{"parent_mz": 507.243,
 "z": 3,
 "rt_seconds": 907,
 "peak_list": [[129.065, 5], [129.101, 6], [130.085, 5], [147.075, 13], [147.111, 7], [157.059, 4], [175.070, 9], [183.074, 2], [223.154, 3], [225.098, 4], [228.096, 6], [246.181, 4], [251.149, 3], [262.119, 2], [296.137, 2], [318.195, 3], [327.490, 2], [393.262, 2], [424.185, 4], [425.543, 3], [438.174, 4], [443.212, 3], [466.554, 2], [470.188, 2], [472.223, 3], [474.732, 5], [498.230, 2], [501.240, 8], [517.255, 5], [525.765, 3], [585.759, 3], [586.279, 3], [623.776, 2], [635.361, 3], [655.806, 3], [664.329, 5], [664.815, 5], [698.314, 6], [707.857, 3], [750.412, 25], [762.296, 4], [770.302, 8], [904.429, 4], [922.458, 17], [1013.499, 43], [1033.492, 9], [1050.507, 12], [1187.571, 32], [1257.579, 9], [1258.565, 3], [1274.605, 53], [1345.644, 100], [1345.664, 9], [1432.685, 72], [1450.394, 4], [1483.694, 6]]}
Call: SSASHQGDDKNFVK
Probability correct: 99%
Lower-ranked matches: none close
Elemental formula: C63H98N20O24 | Matched intensity: 76% | Backbone bonds with an ion: 10 of 13 | Observed mass: 1518.707 Da
Matched peaks: 129.101 = y1-H2O, 130.085 = y1-NH3, 147.075 = a2, 147.111 = y1, 157.059 = b2-H2O, 175.070 = b2, 225.098 = SH internal, 228.096 = b3-H2O, 246.181 = y2, 262.119 = NF internal, 318.195 = y5^2, 425.543 = y11^3, 470.188 = b5, 501.240 = parent-H2O^3, 517.255 = y9-NH3^2, 525.765 = y9^2, 664.329 = y12-H2O^2, 664.815 = y12-NH3^2, 750.412 = y6, 770.302 = b8, 922.458 = y8, 1033.492 = y9-NH3, 1050.507 = y9, 1187.571 = y10, 1257.579 = y11-NH3, 1274.605 = y11, 1345.644 = y12, 1432.685 = y13

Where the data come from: The analysed material came from Drosophila melanogaster. Experimental condition: strain: S2 cells; material: nuclear extract; extract: immunoprecipitation eluate. enzyme=trypsin. Recorded on Orbitrap Fusion Lumos.